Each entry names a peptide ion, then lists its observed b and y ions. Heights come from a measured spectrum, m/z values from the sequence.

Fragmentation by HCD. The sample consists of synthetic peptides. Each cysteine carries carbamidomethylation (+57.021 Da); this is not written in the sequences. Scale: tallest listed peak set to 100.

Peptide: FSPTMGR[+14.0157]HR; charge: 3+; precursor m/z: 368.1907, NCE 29
175.119 ... 25 <y1>
235.108 ... 10 <b2>
312.178 ... 7 <y2>
335.682 ... 11 <y5^2>
386.206 ... 46 <y6^2>
434.732 ... 100 <y7^2>
478.248 ... 36 <y8^2>
771.404 ... 2 <y6>

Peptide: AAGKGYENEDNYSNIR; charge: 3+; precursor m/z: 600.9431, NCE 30
143.081 ... 25 <b2>
175.119 ... 15 <y1>
200.103 ... 5 <b3>
288.203 ... 9 <y2>
326.674 ... 5 <y5^2>
385.219 ... 4 <b5>
402.246 ... 18 <y3>
489.278 ... 100 <y4>
518.223 ... 3 <b10^2>
652.341 ... 49 <y5>
766.384 ... 33 <y6>
791.368 ... 13 <b8>
801.363 ... 5 <y13^2>
829.874 ... 17 <y14^2>
865.392 ... 7 <y15^2>
881.411 ... 29 <y7>
1010.454 ... 20 <y8>
1035.438 ... 9 <b10>
1149.481 ... 8 <b11>

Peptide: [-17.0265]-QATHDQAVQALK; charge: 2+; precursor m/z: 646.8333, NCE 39
147.113 ... 63 <y1>
183.076 ... 2 <b2>
260.197 ... 34 <y2>
284.124 ... 1 <b3>
331.234 ... 22 <y3>
332.638 ... 6 <b6^2>
368.156 ... 10 <b7^2>
417.691 ... 6 <b8^2>
421.183 ... 26 <b4>
459.293 ... 11 <y4>
481.720 ... 1 <b9^2>
505.275 ... 8 <y9^2>
517.239 ... 3 <b10^2>
536.210 ... 45 <b5>
555.799 ... 1 <y10^2>
558.361 ... 6 <y5>
629.398 ... 6 <y6>
664.269 ... 63 <b6>
735.306 ... 100 <b7>
757.457 ... 4 <y7>
834.374 ... 52 <b8>
872.484 ... 9 <y8>
962.433 ... 23 <b9>
1009.543 ... 1 <y9>
1033.470 ... 11 <b10>

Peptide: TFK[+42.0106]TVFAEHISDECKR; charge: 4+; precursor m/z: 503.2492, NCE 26
175.119 ... 2 <y1>
232.126 ... 6 <y3^2>
249.123 ... 16 <b2>
296.647 ... 6 <y4^2>
348.835 ... 5 <y8^3>
397.677 ... 1 <y6^2>
419.229 ... 11 <b3>
464.551 ... 11 <y11^3>
497.573 ... 8 <y12^3>
520.277 ... 5 <b4>
522.748 ... 14 <y8^2>
531.256 ... 13 <y13^3>
587.269 ... 5 <y9^2>
587.958 ... 100 <y14^3>
619.345 ... 2 <b5>
622.788 ... 26 <y10^2>
636.981 ... 11 <y15^3>
696.322 ... 79 <y11^2>
707.314 ... 2 <y5>
745.856 ... 43 <y12^2>
794.346 ... 13 <y6>
796.380 ... 23 <y13^2>
1044.489 ... 2 <y8>

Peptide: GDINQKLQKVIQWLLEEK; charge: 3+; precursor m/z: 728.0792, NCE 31
147.113 ... 16 <y1>
173.056 ... 8 <b2>
276.155 ... 27 <y2>
286.140 ... 30 <b3>
405.198 ... 25 <y3>
473.256 ... 5 <y7^2>
513.291 ... 32 <b9^2>
518.282 ... 49 <y4>
529.798 ... 4 <y8^2>
562.825 ... 32 <b10^2>
619.367 ... 16 <b11^2>
631.366 ... 44 <y5>
683.396 ... 9 <b12^2>
776.436 ... 7 <b13^2>
817.445 ... 96 <y6>
832.978 ... 9 <b14^2>
889.520 ... 5 <b15^2>
945.504 ... 100 <y7>
949.049 ... 26 <y15^2>
954.041 ... 5 <b16^2>
1005.591 ... 12 <y16^2>
1025.574 ... 15 <b9>
1058.588 ... 87 <y8>
1124.642 ... 19 <b10>
1157.656 ... 26 <y9>
1237.726 ... 8 <b11>
1365.785 ... 3 <b12>

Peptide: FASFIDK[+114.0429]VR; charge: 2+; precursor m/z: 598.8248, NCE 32
175.119 ... 11 <y1>
219.113 ... 37 <b2>
274.187 ... 6 <y2>
306.145 ... 18 <b3>
372.722 ... 5 <y5^2>
446.256 ... 3 <y6^2>
453.213 ... 3 <b4>
489.772 ... 3 <y7^2>
516.325 ... 20 <y3>
525.291 ... 1 <y8^2>
631.352 ... 74 <y4>
744.436 ... 74 <y5>
891.505 ... 41 <y6>
978.537 ... 100 <y7>
1049.574 ... 20 <y8>

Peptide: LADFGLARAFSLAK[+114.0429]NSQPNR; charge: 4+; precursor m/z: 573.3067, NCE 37
175.119 ... 21 <y1>
185.128 ... 43 <b2>
289.162 ... 4 <y2>
300.155 ... 23 <b3>
301.156 ... 3 <y5^2>
386.215 ... 96 <y3>
479.247 ... 12 <y7^2>
514.273 ... 19 <y4>
571.307 ... 4 <y9^2>
601.305 ... 61 <y5>
688.366 ... 5 <b7>
715.348 ... 100 <y6>
801.927 ... 6 <y13^2>
837.445 ... 19 <y14^2>
844.468 ... 4 <b8>
893.987 ... 11 <y15^2>
922.498 ... 38 <y16^2>
957.486 ... 27 <y7>
996.032 ... 10 <y17^2>
1028.523 ... 22 <y8>
1053.546 ... 4 <y18^2>
1149.605 ... 25 <b11>

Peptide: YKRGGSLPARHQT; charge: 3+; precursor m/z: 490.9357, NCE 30
120.066 ... 7 <y1>
248.124 ... 7 <y2>
281.658 ... 7 <b5^2>
325.174 ... 7 <b6^2>
355.191 ... 89 <y6^2>
381.716 ... 46 <b7^2>
385.183 ... 3 <y3>
411.733 ... 2 <y7^2>
430.243 ... 7 <b8^2>
448.267 ... 2 <b3>
541.284 ... 5 <y4>
543.812 ... 25 <b10^2>
562.310 ... 8 <b5>
590.321 ... 11 <y11^2>
612.341 ... 79 <b11^2>
649.342 ... 11 <b6>
654.368 ... 5 <y12^2>
676.371 ... 11 <b12^2>
709.374 ... 100 <y6>
762.426 ... 41 <b7>

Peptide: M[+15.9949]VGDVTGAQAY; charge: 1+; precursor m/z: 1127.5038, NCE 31
182.081 ... 16 <y1>
247.111 ... 35 <b2>
304.133 ... 15 <b3>
381.177 ... 16 <y3>
419.159 ... 100 <b4>
518.228 ... 26 <b5>
610.283 ... 14 <y6>
619.276 ... 15 <b6>
676.297 ... 14 <b7>
747.334 ... 12 <b8>
875.393 ... 11 <b9>
946.430 ... 7 <b10>

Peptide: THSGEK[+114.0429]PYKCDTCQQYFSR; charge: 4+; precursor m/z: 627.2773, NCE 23
239.114 ... 33 <b2>
262.151 ... 10 <y2>
286.645 ... 6 <y4^2>
326.146 ... 3 <b3>
350.674 ... 7 <y5^2>
409.219 ... 46 <y3>
414.704 ... 6 <y6^2>
494.719 ... 8 <y7^2>
506.893 ... 8 <b12^3>
512.210 ... 5 <b5>
545.243 ... 7 <y8^2>
560.236 ... 24 <b13^3>
572.283 ... 100 <y4>
602.923 ... 41 <b14^3>
645.609 ... 52 <b15^3>
699.963 ... 21 <b16^3>
700.341 ... 60 <y5>
709.312 ... 14 <b11^2>
727.654 ... 5 <y16^3>
756.665 ... 61 <y17^3>
759.836 ... 19 <b12^2>
828.400 ... 30 <y6>
839.851 ... 24 <b13^2>
903.880 ... 15 <b14^2>
967.910 ... 11 <b15^2>
988.431 ... 5 <y7>